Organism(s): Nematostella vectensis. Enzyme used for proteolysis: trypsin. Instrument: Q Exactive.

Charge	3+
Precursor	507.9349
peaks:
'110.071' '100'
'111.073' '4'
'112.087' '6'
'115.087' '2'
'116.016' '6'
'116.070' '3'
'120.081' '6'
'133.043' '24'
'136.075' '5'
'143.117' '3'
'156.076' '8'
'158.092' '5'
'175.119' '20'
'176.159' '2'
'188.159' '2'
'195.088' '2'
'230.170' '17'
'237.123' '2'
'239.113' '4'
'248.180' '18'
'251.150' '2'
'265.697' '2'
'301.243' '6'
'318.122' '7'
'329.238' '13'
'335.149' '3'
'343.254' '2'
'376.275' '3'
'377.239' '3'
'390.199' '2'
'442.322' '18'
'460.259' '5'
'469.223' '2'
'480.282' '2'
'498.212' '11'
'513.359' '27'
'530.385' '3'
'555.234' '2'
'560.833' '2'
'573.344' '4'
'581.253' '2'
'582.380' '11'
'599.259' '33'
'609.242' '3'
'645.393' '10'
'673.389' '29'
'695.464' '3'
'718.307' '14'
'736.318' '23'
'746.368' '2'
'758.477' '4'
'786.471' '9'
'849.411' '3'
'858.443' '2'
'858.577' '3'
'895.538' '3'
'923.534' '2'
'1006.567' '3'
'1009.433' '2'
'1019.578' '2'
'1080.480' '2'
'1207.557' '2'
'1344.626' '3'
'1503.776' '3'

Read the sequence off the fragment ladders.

The precursor ion at m/z 507.9349 carries charge 3+, so its neutral mass is 1520.783 Da.

Take water plus a proton (19.018) as the start and read the y series from the C-terminus:
y1 175.119: +156.101 = R
y2 335.149: +160.030 = C(+57.02)
y3 498.212: +163.063 = Y
y4 599.259: +101.047 = T
y5 736.318: +137.059 = H
y7 1009.433: +273.115 = a gap, perhaps C(+57.02) + L/I, or S + W
Delta (MH+ - last y): 512.36 = a stretch that the mass alone does not identify

Here is the b series, read from the N-terminus and starting from a proton (1.007):
b1 329.238: +328.231 = V with the terminal +229.16
b2 442.322: +113.084 = L/I
b3 513.359: +71.037 = A
b4 673.389: +160.030 = C(+57.02)
b5 786.471: +113.082 = L/I
b6 923.534: +137.063 = H

Match = (tmt)-VLAC(cam)LHTYC(cam)R, mass (calc.) = 1520.779 Da. Caveat: nothing in these steps tells L from I.

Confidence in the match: high
Peak assignments: 175.12 (y1), 335.15 (y2), 498.21 (y3), 599.26 (y4), 736.32 (y5), 1009.43 (y7), 329.24 (b1), 442.32 (b2), 513.36 (b3), 673.39 (b4), 786.47 (b5), 923.53 (b6), 158.09 (y1-NH3), 318.12 (y2-NH3), 581.25 (y4-H2O), 718.31 (y5-H2O), 1006.57 (b7-H2O), 301.24 (a1), 645.39 (a4), 758.48 (a5), 895.54 (a6), 239.11 (internal HT), 251.15 (internal LH), 110.07 (imm H), 112.09 (imm R-NH3), 133.04 (imm C(cam)), 136.08 (imm Y), 230.17 (whole tag), 111.07 (imm H M+1)